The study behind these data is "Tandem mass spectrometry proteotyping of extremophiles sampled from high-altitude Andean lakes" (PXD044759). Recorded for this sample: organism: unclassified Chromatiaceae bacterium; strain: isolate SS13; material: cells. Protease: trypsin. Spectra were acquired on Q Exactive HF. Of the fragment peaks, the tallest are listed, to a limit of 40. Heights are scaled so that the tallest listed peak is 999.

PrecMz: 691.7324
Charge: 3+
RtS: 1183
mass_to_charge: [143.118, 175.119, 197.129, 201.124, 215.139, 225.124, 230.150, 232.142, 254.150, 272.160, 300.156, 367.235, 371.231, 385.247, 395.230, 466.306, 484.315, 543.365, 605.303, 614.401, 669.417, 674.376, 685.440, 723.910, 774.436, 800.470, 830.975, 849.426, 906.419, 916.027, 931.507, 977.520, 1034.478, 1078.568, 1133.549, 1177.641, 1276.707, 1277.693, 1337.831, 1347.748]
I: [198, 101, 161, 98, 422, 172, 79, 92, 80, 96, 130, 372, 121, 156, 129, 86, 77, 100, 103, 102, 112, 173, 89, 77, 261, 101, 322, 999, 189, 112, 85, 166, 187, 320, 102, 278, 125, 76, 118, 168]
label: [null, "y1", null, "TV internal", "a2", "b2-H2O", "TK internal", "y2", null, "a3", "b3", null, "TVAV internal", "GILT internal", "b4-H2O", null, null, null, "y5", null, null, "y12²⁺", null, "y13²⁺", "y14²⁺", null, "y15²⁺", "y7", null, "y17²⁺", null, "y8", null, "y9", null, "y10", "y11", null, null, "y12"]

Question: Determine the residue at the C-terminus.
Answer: That is arginine (R).

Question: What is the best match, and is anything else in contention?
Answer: ELGILTVAVVTKPFPFEGR
Posterior probability: 0.99

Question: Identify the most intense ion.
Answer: The peak at m/z 849.426 is assigned to y7, which represents the last 7 residues (PFPFEGR), charge 1+.

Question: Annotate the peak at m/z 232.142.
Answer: The annotation at m/z 232.142 is y2, which stands for the last 2 residues (GR), charge 1+.

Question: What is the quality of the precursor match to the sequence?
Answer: The theoretical value, m/z 691.7296, yields a relative error of +4.0 ppm.

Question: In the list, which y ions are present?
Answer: y1, y2, y5, y7, y8, y9, y10, y11, y12, y13, y14, y15 and y17.